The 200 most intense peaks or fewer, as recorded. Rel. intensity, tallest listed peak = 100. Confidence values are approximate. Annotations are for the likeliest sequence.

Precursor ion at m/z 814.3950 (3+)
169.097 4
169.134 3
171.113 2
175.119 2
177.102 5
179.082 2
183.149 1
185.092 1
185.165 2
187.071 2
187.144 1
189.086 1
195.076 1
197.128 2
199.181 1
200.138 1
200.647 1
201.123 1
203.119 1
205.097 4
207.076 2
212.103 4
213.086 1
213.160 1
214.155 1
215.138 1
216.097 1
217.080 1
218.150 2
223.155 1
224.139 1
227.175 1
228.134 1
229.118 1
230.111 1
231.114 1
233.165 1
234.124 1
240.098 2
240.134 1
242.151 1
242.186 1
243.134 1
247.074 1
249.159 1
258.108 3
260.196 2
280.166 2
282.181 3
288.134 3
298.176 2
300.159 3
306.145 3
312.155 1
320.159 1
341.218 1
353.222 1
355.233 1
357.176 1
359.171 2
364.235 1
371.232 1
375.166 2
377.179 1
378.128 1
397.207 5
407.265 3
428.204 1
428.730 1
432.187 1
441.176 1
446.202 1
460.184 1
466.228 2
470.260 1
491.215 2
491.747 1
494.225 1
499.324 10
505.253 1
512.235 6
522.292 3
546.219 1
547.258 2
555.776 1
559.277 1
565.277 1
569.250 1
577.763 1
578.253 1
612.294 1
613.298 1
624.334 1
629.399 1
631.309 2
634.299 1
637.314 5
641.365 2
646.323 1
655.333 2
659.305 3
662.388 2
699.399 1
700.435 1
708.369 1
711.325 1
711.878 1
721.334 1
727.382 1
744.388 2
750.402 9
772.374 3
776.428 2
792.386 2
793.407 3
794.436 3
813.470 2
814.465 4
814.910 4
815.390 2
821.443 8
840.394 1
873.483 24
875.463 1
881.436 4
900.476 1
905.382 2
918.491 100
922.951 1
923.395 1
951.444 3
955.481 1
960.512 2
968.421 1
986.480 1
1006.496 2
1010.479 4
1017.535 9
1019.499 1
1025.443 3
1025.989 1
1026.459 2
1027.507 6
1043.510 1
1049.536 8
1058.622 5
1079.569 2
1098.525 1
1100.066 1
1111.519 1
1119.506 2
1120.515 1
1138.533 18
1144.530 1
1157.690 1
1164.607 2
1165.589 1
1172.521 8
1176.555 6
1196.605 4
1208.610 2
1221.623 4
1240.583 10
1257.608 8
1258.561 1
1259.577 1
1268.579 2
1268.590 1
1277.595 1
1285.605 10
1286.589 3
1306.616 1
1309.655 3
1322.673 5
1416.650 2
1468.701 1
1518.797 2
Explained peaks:
218.150 y2+
499.324 y5+
662.388 y6+
776.428 y7+
873.483 y8+
960.512 y9+
1017.535 y10+
1164.607 y11+
1221.623 y12+
1322.673 y13+
1518.797 y15+
205.097 b2+
306.145 b3+
377.179 b4+
923.395 b9+
1119.506 b11+
200.138 y2-H2O+
201.123 y2-NH3+
428.730 y8-NH3++
288.134 b3-H2O+
359.171 b4-H2O+
446.202 b5-H2O+
905.382 b9-H2O+
177.102 a2+
280.166 int(PVT-H2O)
282.181 int(PAL)
298.176 int(PVT)
312.155 int(DPV)
320.159 int(FTA)
375.166 int(PNY)
432.187 int(STGW)
460.184 int(TGWD)
1120.515 b11+ isotope
Possible identities:
  GFTASTGWDPVTGFGSPNYPALAK | 99%
Modified residues: none; Theoretical neutral mass: 2440.1699 Da; Precursor mass error: -2.8 ppm; Intensity explained: 21%; Backbone bonds with an ion: 14 of 23; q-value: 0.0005; Protein match: Tripeptidyl-peptidase 1 (NEMVEDRAFT_v1g242624, A7S3J9); Protein positions: 549-572; Protein's organism: Nematostella vectensis; Order taken from the database: G1-F2, S5-D9, P10-V11, P20-L22, A23-K24

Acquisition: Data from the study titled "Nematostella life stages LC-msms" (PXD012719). Sample species: Nematostella vectensis. Digestion: trypsin. MS/MS acquired on Q Exactive. The software merged each recognised isotope cluster into one peak at charge 1.